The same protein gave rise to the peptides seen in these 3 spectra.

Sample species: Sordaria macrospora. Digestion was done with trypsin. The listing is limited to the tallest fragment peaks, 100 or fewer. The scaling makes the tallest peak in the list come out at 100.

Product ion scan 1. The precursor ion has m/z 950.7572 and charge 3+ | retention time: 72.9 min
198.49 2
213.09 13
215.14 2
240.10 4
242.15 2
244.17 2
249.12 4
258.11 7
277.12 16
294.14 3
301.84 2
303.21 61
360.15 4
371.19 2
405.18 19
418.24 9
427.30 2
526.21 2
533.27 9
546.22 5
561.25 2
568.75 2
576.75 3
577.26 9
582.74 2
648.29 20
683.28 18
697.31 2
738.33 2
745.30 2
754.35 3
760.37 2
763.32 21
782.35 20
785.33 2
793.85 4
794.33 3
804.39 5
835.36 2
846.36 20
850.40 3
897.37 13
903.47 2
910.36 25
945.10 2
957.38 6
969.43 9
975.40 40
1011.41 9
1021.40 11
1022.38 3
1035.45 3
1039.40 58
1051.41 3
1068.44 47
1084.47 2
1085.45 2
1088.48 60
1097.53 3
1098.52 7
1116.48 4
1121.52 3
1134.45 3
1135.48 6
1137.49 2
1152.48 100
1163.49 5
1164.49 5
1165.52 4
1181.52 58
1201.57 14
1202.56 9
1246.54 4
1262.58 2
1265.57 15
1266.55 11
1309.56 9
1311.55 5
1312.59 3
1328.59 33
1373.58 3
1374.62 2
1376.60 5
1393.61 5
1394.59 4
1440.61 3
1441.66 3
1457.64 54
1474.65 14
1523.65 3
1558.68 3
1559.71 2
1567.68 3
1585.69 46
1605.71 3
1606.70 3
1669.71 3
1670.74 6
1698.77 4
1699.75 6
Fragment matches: 303.21 [y(2) +KR] | 418.24 [y(3) +D] | 533.27 [y(4) +D] | 648.29 [y(5) +D] | 763.32 [y(6) +D] | 910.36 [y(7) +M[+15.9949]] | 1039.40 [y(8) +E] | 1152.48 [y(9) +L] | 576.75 [y(9)²⁺] | 1265.57 [y(10) +I] | 1393.61 [y(11) +Q] | 697.31 [y(11)²⁺] | 1669.71 [y(13) +FE] | 835.36 [y(13)²⁺] | 213.09 [b(2) +PD] | 360.15 [b(3) +F] | 546.22 [b(5) +GE] | 683.28 [b(6) +H] | 782.35 [b(7) +V] | 897.37 [b(8) +D] | 1011.41 [b(9) +N] | 1068.44 [b(10) +G] | 1181.52 [b(11) +I] | 1328.59 [b(12) +F] | 1457.64 [b(13) +E] | 1585.69 [b(14) +Q] | 1698.77 [b(15) +I] | 745.30 [y(6)-H2O] | 846.36 [y(7)-CH4SO] | 975.40 [y(8)-CH4SO] | 1021.40 [y(8)-H2O] | 1022.38 [y(8)-NH3] | 1088.48 [y(9)-CH4SO] | 1201.57 [y(10)-CH4SO] | 1376.60 [y(11)-NH3] | 1051.41 [b(10)-NH3] | 526.21 [b(10)-NH3²⁺] | 1164.49 [b(11)-NH3] | 1311.55 [b(12)-NH3] | 1440.61 [b(13)-NH3] | 1567.68 [b(14)-H2O] | 1035.45 [b(18)-H2O²⁺] | 754.35 [a(7)] | 240.10 [EQ-H2O internal] | 242.15 [QI internal] | 249.12 [FE-CO internal] | 258.11 [EQ internal] | 277.12 [FE internal] | 371.19 [EQI internal] | 405.18 [FEQ internal]
Likeliest peptide: PDFGEHVDNGIFEQILEM[+15.9949]DDDDKR
P(correct): 0.99

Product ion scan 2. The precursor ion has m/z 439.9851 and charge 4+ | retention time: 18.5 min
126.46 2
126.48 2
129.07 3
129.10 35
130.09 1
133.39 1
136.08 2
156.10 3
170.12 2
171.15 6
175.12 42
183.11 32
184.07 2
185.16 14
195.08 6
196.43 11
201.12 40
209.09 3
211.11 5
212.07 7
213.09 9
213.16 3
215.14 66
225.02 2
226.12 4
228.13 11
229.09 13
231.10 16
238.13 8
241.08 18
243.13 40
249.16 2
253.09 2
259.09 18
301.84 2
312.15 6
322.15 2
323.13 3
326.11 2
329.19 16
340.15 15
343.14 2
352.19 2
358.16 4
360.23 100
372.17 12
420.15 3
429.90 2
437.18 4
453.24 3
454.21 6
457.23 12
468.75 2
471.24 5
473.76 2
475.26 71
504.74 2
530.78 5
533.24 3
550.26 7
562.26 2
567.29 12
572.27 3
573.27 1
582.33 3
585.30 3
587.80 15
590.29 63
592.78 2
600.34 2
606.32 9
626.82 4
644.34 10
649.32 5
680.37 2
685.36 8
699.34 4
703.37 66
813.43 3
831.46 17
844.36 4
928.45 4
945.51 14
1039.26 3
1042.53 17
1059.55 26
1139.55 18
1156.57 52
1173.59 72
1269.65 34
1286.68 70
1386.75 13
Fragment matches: 175.12 [y(1) +R] | 360.23 [y(3) +GK] | 475.26 [y(4) +N[+0.9840]] | 238.13 [y(4)²⁺] | 590.29 [y(5) +D] | 703.37 [y(6) +L] | 352.19 [y(6)²⁺] | 945.51 [y(8) +NK] | 1059.55 [y(9) +N] | 1173.59 [y(10) +N] | 1286.68 [y(11) +L] | 243.13 [b(2) +IE] | 372.17 [b(3) +E] | 471.24 [b(4) +V] | 699.34 [b(12)²⁺] | 572.27 [y(5)-H2O] | 685.36 [y(6)-H2O] | 1042.53 [y(9)-NH3] | 1156.57 [y(10)-NH3] | 1269.65 [y(11)-NH3] | 453.24 [b(4)-H2O] | 215.14 [a(2)] | 185.16 [VL-CO internal] | 213.16 [VL internal] | 228.13 [LN internal] | 229.09 [NN internal] | 231.10 [EE-CO internal] | 241.08 [EE-H2O internal] | 259.09 [EE internal] | 343.14 [NNN internal]
Likeliest peptide: IEEVLNNNKLDN[+0.9840]GKR
P(correct): 0.99

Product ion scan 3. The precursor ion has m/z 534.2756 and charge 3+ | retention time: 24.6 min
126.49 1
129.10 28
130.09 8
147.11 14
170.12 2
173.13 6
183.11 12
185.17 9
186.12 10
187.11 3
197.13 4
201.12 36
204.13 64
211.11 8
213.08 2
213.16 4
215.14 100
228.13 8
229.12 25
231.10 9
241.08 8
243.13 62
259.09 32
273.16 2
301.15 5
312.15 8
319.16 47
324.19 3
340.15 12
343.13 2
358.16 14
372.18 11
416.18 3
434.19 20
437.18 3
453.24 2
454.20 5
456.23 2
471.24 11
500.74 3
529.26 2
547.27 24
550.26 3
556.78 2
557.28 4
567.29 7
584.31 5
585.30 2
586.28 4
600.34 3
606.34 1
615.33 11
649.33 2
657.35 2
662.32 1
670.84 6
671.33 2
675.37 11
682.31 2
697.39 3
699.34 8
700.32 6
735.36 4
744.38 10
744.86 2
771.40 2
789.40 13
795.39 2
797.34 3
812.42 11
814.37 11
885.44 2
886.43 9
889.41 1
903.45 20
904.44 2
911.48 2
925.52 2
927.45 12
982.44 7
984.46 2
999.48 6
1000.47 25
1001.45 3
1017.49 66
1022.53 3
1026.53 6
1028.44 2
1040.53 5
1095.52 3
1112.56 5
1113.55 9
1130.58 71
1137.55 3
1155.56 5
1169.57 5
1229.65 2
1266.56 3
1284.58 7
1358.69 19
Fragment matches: 147.11 [y(1) +K] | 204.13 [y(2) +G] | 319.16 [y(3) +N[+0.9840]] | 434.19 [y(4) +D] | 547.27 [y(5) +L] | 675.37 [y(6) +K] | 789.40 [y(7) +N] | 903.45 [y(8) +N] | 1017.49 [y(9) +N] | 1130.58 [y(10) +L] | 1229.65 [y(11) +V] | 615.33 [y(11)²⁺] | 1358.69 [y(12) +E] | 744.38 [y(13)²⁺ +E] | 243.13 [b(2) +IE] | 372.18 [b(3) +E] | 471.24 [b(4) +V] | 129.10 [y(1)-H2O] | 130.09 [y(1)-NH3] | 186.12 [y(2)-H2O] | 187.11 [y(2)-NH3] | 301.15 [y(3)-H2O] | 416.18 [y(4)-H2O] | 529.26 [y(5)-H2O] | 771.40 [y(7)-H2O] | 885.44 [y(8)-H2O] | 886.43 [y(8)-NH3] | 999.48 [y(9)-H2O] | 1000.47 [y(9)-NH3] | 500.74 [y(9)-NH3²⁺] | 1112.56 [y(10)-H2O] | 1113.55 [y(10)-NH3] | 556.78 [y(10)-H2O²⁺] | 557.28 [y(10)-NH3²⁺] | 670.84 [y(12)-H2O²⁺] | 671.33 [y(12)-NH3²⁺] | 735.36 [y(13)-H2O²⁺] | 453.24 [b(4)-H2O] | 795.39 [b(7)-NH3] | 215.14 [a(2)] | 185.17 [VL-CO internal] | 201.12 [EV-CO internal] | 211.11 [EV-H2O internal] | 213.16 [VL internal] | 228.13 [LN internal] | 229.12 [EV internal] | 231.10 [EE-CO internal] | 241.08 [EE-H2O internal] | 259.09 [EE internal] | 340.15 [EEV-H2O internal] | 343.13 [NNN internal] | 358.16 [EEV internal]
Likeliest peptide: IEEVLNNNKLDN[+0.9840]GK
P(correct): 0.99

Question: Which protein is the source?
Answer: HPt domain-containing protein (SMACR_06235, A0A8S8ZMH7).

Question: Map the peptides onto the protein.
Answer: PDFGEHVDNGIFEQILEMDDDDKR (16-39), IEEVLNNNKLDNGK (60-73), IEEVLNNNKLDNGKR (60-74).

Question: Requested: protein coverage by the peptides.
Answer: That is 39 of 159 residues, so 25%.